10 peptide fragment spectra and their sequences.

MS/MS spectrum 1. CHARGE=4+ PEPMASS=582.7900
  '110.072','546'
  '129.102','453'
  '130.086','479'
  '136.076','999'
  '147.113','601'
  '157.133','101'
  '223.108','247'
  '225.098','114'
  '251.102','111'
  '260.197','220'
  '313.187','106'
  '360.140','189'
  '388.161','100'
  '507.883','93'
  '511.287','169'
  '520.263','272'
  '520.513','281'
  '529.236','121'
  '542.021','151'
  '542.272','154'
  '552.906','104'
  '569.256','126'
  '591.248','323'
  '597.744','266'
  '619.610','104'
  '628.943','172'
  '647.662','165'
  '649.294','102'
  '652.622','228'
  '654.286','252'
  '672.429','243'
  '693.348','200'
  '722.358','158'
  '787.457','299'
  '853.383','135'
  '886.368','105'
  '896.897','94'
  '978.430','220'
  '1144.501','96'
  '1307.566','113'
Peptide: YSHYNERDEIPHN(+0.98)DIALLK
Probability: 0.90
Mass error: +5.4 ppm; Matched intensity: 87%; From protein: Factor VII-activating protease (HABP2, Q14520); Measured neutral mass: 2327.131 Da
Labelled peaks: 110.07 is H immonium, 129.10 is y1-18, 130.09 is y1-17, 136.08 is Y immonium, 147.11 is y1, 223.11 is a2, 225.10 is int(SH), 251.10 is b2, 260.20 is y2, 388.16 is b3, 511.29 is y9^2, 520.26 is y17^4, 520.51 is y17^4 M+1, 542.02 is y18^4, 542.27 is y18^4 M+1, 552.91 is b13^3, 591.25 is b14^3, 597.74 is b9^2, 628.94 is b15^3, 647.66 is y16^3, 649.29 is int(PHN(+0.98)DIA), 652.62 is b16^3, 654.29 is b10^2, 672.43 is y6, 693.35 is y17^3, 722.36 is y18^3, 787.46 is y7, 886.37 is b14^2, 978.43 is b16^2, 1307.57 is b10

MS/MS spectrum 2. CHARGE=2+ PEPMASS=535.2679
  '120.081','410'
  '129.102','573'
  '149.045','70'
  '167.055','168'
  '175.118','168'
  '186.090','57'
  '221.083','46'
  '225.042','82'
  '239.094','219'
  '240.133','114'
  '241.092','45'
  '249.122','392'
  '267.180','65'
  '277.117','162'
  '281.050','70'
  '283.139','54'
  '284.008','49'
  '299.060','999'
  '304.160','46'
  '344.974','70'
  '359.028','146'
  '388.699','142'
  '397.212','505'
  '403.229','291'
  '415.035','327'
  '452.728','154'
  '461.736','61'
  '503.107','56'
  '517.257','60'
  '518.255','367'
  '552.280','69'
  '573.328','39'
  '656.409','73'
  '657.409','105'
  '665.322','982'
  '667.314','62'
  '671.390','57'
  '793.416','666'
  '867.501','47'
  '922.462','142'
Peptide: FEKFDVER
Probability: 0.99
Mass error: -2.6 ppm; Matched intensity: 56%; From protein: Procollagen C-endopeptidase enhancer 2 (PCOLCE2, Q9UKZ9); Measured neutral mass: 1068.521 Da
Labelled peaks: 120.08 is F immonium, 175.12 is y1, 249.12 is a2, 277.12 is b2, 304.16 is y2, 388.70 is y6-17^2, 397.21 is y6^2, 403.23 is y3, 452.73 is y7-18^2, 461.74 is y7^2, 518.26 is y4, 552.28 is b4, 665.32 is y5, 793.42 is y6, 922.46 is y7

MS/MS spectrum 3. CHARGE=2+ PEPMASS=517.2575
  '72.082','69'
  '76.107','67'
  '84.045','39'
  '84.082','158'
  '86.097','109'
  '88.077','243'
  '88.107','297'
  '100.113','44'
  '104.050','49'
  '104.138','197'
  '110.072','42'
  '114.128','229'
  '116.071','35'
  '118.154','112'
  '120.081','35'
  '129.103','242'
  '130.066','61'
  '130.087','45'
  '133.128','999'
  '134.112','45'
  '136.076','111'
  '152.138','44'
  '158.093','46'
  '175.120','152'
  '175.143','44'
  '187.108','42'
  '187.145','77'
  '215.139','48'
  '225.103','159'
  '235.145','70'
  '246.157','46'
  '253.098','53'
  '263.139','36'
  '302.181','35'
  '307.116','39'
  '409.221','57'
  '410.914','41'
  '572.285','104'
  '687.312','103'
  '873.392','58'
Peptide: C(+57.02)WDARVAR
Probability: 0.90
Mass error: +7.8 ppm; Matched intensity: 7%; From protein: WD repeat-containing protein 89 (WDR89, Q96FK6); Measured neutral mass: 1032.500 Da
Labelled peaks: 72.08 is V immonium, 158.09 is y1-17, 175.12 is y1, 246.16 is y2

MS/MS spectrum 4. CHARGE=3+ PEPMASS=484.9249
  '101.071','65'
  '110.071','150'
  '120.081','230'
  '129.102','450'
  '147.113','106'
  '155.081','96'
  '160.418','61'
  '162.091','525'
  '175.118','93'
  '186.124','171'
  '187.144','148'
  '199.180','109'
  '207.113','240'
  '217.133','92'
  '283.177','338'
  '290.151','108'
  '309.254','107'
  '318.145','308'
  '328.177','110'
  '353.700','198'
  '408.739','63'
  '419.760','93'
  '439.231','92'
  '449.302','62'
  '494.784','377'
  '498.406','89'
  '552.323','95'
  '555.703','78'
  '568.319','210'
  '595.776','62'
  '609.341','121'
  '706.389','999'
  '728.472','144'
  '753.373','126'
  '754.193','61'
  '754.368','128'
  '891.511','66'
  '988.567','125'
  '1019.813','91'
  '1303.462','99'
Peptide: (+42.01)-FQFPGKPGIYTR
Probability: 0.99
Mass error: -2.2 ppm; Matched intensity: 62%; From protein: Apolipoprotein B-100 (APOB, P04114); Measured neutral mass: 1451.753 Da
Labelled peaks: 101.07 is Q immonium, 120.08 is F immonium, 155.08 is int(PG), 162.09 is a1, 175.12 is y1, 186.12 is int(GK), 283.18 is int(PGK), 290.15 is a2, 318.15 is b2, 353.70 is y6^2, 408.74 is y7-18^2, 439.23 is y3, 494.78 is y9^2, 552.32 is y4, 568.32 is y10^2, 609.34 is y5, 706.39 is y6, 891.51 is y8, 988.57 is y9

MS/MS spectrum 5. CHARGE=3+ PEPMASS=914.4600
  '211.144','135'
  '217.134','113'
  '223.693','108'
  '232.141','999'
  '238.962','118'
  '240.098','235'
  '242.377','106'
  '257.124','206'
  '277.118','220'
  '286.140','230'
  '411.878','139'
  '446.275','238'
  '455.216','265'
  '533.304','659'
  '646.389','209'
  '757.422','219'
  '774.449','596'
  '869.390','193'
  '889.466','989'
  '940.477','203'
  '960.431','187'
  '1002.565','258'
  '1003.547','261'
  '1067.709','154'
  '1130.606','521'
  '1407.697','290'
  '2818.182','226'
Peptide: DGLEDPLEDTGLVQQQLDQLSTIGR via the M+1 peak
Probability: 0.90
Matched intensity: 64%; From protein: Exportin-7 (XPO7, Q9UIA9); Measured neutral mass: 2740.358 Da (M+1 peak)
Labelled peaks: 211.14 is int(PL), 232.14 is y2, 257.12 is int(QQ), 286.14 is b3, 446.28 is y4, 455.22 is int(LEDP), 533.30 is y5, 646.39 is y6, 757.42 is y7-17, 774.45 is y7, 869.39 is b8, 889.47 is y8, 1002.57 is y9

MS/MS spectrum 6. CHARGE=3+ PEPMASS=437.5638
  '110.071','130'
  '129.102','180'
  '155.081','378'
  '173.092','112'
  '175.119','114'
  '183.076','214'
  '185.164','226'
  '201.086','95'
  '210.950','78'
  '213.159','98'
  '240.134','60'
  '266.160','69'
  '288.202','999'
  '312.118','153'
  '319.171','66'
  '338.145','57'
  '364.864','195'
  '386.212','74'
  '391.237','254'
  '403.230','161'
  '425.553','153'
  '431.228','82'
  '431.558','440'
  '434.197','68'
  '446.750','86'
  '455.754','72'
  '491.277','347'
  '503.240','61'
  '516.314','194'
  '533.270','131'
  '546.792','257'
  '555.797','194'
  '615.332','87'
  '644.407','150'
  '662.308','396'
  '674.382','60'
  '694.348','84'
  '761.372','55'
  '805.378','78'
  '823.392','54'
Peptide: Q(+0.98)AEAEHKIDLR
Probability: 0.85
Mass error: +5.3 ppm; Matched intensity: 62%; From protein: Catechol O-methyltransferase domain-containing protein 1 (COMTD1, Q86VU5); Measured neutral mass: 1309.670 Da
Labelled peaks: 110.07 is H immonium, 173.09 is a2, 175.12 is y1, 183.08 is b2-18, 201.09 is b2, 266.16 is int(HK), 288.20 is y2, 312.12 is b3-18, 338.15 is int(AEH), 391.24 is y6^2, 403.23 is y3, 431.56 is precursor-18^3, 446.75 is y7-18^2, 455.75 is y7^2, 491.28 is y8^2, 503.24 is b9-18^2, 516.31 is y4, 546.79 is y9-18^2, 555.80 is y9^2, 644.41 is y5

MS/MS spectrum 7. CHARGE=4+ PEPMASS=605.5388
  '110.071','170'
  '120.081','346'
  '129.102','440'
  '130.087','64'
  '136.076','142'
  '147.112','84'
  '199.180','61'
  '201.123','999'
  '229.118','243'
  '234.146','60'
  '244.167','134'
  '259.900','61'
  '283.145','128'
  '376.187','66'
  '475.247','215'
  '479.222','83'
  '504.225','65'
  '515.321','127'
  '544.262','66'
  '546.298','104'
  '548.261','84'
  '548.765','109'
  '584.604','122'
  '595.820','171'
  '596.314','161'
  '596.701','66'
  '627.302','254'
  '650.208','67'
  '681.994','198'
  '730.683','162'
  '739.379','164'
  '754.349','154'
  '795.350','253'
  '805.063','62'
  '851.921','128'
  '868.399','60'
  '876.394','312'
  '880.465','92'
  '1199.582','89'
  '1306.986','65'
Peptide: DIFYKPFHGDIQC(+57.02)GGHAPGSSK via the M+1 peak
Probability: 0.90
Matched intensity: 66%; From protein: Plexin-B2 (PLXNB2, O15031); Measured neutral mass: 2418.126 Da (M+1 peak)
Labelled peaks: 110.07 is H immonium, 120.08 is F immonium, 129.10 is y1-18, 130.09 is y1-17, 136.08 is Y immonium, 147.11 is y1, 201.12 is a2, 229.12 is b2, 234.15 is y2, 376.19 is b3, 475.25 is y5, 479.22 is y10^2, 544.26 is b9-18^2, 546.30 is y6, 548.26 is y20^4, 584.60 is y17^3, 627.30 is y18^3, 730.68 is y20^3, 754.35 is y15^2, 868.40 is b15^2, 876.39 is y17^2

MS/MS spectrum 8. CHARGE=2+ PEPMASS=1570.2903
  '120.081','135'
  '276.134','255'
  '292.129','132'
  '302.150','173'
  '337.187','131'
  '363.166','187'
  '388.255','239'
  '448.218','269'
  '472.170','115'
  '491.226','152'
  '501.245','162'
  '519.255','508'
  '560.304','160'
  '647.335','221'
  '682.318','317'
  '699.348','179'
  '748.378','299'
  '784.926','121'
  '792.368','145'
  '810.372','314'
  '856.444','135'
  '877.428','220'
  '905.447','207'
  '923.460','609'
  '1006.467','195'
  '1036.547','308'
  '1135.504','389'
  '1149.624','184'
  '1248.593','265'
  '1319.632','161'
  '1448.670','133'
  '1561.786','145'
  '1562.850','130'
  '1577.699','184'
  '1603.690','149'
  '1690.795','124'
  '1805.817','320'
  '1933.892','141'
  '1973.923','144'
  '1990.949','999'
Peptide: ATFQAYQILIGKDIEEAIEEETSGDLQK
Probability: 0.99
Mass error: +1.7 ppm; Matched intensity: 91%; From protein: Annexin A13 (ANXA13, P27216); Measured neutral mass: 3138.566 Da
Labelled peaks: 120.08 is F immonium, 276.13 is int(FQ), 292.13 is int(YQ), 302.15 is b3-18, 363.17 is int(QAY), 388.26 is y3, 448.22 is b4, 491.23 is int(QAYQ), 501.25 is b5-18, 519.26 is b5, 560.30 is y5, 647.34 is y6, 682.32 is b6, 748.38 is y7, 792.37 is b7-18, 810.37 is b7, 877.43 is y8, 905.45 is b8-18, 923.46 is b8, 1006.47 is y9, 1036.55 is b9, 1135.50 is y10, 1149.62 is b10, 1248.59 is y11, 1319.63 is y12, 1448.67 is y13, 1561.79 is precursor-17^2, 1562.85 is b14, 1577.70 is y14, 1690.80 is y15, 1805.82 is y16, 1933.89 is y17, 1973.92 is y18-17, 1990.95 is y18

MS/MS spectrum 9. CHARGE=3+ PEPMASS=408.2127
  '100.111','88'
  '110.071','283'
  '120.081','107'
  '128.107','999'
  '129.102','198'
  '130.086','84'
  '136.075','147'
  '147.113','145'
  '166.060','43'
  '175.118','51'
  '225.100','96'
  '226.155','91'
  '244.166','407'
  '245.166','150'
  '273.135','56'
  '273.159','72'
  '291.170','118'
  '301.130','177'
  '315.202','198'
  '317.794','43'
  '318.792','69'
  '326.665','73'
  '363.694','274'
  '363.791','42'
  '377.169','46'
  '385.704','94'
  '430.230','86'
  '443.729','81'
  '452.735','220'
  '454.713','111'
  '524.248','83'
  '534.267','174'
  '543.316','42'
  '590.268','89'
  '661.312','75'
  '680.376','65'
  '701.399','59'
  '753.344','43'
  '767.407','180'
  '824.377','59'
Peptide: (+42.01)-IYHSHIDAPK
Probability: 0.99
Mass error: +1.7 ppm; Matched intensity: 72%; From protein: Ceruloplasmin (CP, P00450); Measured neutral mass: 1221.616 Da
Labelled peaks: 110.07 is H immonium, 128.11 is a1, 129.10 is y1-18, 130.09 is y1-17, 136.08 is Y immonium, 147.11 is y1, 225.10 is int(HS), 226.16 is y2-18, 244.17 is y2, 273.14 is int(YH-28), 291.17 is a2, 301.13 is int(YH), 315.20 is y3, 430.23 is y4, 443.73 is y8-18^2, 452.74 is y8^2, 454.71 is b7^2, 534.27 is y9^2, 543.32 is y5, 680.38 is y6, 767.41 is y7

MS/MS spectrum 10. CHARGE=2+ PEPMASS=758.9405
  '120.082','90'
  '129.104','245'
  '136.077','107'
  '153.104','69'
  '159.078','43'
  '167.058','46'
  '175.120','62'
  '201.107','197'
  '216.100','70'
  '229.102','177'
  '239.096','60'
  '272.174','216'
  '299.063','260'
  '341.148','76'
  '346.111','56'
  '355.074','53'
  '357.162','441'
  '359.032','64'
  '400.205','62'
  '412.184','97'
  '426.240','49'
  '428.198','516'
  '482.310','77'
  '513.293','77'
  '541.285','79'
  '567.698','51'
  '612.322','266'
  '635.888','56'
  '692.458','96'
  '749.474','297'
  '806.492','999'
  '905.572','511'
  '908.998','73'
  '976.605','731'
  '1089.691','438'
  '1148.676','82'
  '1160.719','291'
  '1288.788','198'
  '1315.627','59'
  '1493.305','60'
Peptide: PMQALAVGGPLPLPR
Probability: 0.99
Mass error: +4.5 ppm; Matched intensity: 76%; From protein: E3 ubiquitin-protein ligase RNF123 (RNF123, Q5XPI4); Measured neutral mass: 1515.866 Da
Labelled peaks: 175.12 is y1, 201.11 is a2, 229.10 is b2, 272.17 is y2, 357.16 is b3, 400.21 is a4, 428.20 is b4, 482.31 is y4, 513.29 is a5, 541.29 is b5, 612.32 is b6, 692.46 is y6, 749.47 is y7, 806.49 is y8, 905.57 is y9, 976.61 is y10, 1089.69 is y11, 1160.72 is y12, 1288.79 is y13

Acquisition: Species: Homo sapiens. The proteins underwent trypsin digestion. Which fragmentation method? HCD.